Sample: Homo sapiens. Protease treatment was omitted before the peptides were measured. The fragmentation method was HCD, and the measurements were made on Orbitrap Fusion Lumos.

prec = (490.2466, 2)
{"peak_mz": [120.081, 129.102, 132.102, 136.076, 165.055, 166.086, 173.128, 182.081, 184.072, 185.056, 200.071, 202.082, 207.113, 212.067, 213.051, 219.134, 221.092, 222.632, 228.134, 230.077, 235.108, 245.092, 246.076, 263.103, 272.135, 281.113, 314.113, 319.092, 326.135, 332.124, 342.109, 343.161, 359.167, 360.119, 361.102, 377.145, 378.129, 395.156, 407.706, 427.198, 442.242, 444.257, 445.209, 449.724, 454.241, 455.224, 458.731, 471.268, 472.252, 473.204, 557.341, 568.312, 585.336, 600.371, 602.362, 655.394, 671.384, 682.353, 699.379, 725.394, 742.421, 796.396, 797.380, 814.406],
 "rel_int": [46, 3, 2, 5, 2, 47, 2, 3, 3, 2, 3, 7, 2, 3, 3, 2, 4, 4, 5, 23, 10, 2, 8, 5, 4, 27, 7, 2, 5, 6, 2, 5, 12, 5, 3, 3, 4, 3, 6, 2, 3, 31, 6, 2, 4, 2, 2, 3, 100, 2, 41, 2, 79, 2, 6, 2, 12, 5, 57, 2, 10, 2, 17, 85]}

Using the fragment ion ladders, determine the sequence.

The precursor has m/z 490.2466 and charge 2+, which gives a neutral mass of 978.479 Da.

The y series goes from the C-terminus, and its starting value is water plus a proton (19.018):
y1 166.086: +147.068 = F
y2 281.113: +115.027 = D
y3 395.156: +114.043 = N
The whole peptide (MH+) lies 584.33 above the last y ion, matching residues not identified by this step

b-ion ladder, read starting at the N-terminus, from a single proton (1.007):
b2 272.135: +271.128 = a gap that could be D + R
b3 359.167: +87.032 = S
b4 472.252: +113.085 = L/I
b5 585.336: +113.084 = L/I
b6 699.379: +114.043 = N
b7 814.406: +115.027 = D
Mass difference, last b ion to MH+ minus H2O: 147.07 = F

So far the sequence reads [271.128]SLLNDF, with masses in place of the unread parts. L stands for leucine or isoleucine, which have the same mass.

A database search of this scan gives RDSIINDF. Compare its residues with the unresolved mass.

RD weighs 271.128, for the gap of 271.128.
Total: 978.477 Da calculated, 978.479 Da from the precursor.

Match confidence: 99%
Peak assignments: 166.086 y1 | 281.113 y2 | 395.156 y3 | 272.135 b2 | 359.167 b3 | 472.252 b4 | 585.336 b5 | 699.379 b6 | 814.406 b7 | 407.706 b7++ | 263.103 y2-H2O | 377.145 y3-H2O | 378.129 y3-NH3 | 454.241 b4-H2O | 455.224 b4-NH3 | 568.312 b5-NH3 | 682.353 b6-NH3 | 796.396 b7-H2O | 797.380 b7-NH3 | 444.257 a4 | 557.341 a5 | 671.384 a6 | 202.082 internal ND-CO | 228.134 internal IN | 230.077 internal ND | 343.161 internal IND | 120.081 imm(F)